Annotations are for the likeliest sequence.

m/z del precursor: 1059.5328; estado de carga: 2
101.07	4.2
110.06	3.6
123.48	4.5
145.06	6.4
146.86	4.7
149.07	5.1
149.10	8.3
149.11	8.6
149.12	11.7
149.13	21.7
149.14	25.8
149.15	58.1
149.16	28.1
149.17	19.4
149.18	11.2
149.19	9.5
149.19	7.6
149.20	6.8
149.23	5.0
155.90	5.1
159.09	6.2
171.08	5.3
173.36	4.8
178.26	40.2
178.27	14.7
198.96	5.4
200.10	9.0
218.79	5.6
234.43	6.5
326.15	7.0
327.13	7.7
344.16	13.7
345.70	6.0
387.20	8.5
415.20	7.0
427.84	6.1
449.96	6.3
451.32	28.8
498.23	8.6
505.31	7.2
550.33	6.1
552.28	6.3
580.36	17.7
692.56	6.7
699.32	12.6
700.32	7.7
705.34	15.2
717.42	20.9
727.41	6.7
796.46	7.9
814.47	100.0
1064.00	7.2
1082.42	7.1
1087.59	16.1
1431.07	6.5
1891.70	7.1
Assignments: [(451.32, "y1"), (580.36, "y2"), (717.42, "y3"), (814.47, "y4"), (1087.59, "y6"), (145.06, "b2"), (344.16, "b4"), (415.20, "b5"), (796.46, "y4-H2O"), (326.15, "b4-H2O"), (327.13, "b4-NH3"), (498.23, "b6-H2O"), (387.20, "a5"), (101.07, "imm Q"), (159.09, "imm W")]
Possible identities:
1. SGAQATWTEVSWPHEK(+304.21) - secure
PTMs: a TMTpro tag on K16 | Calculated mass: 2117.0503 Da | Cleavages seen: 8 of 15 | From protein: Hemopexin (Hpx, Q91X72) | Protein's organism: Mus musculus | Neutral mass: 2117.051 Da | Stretches of unproven order: S1-G2, A3-Q4, T6-V10, S11-W12

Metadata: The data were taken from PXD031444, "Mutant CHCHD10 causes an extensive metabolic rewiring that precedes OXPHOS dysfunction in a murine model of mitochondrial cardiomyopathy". The sample under study is from Mus musculus. Experimental condition: material: heart. Digestion was done with trypsin. How were the spectra acquired? On Orbitrap Fusion Lumos, using HCD.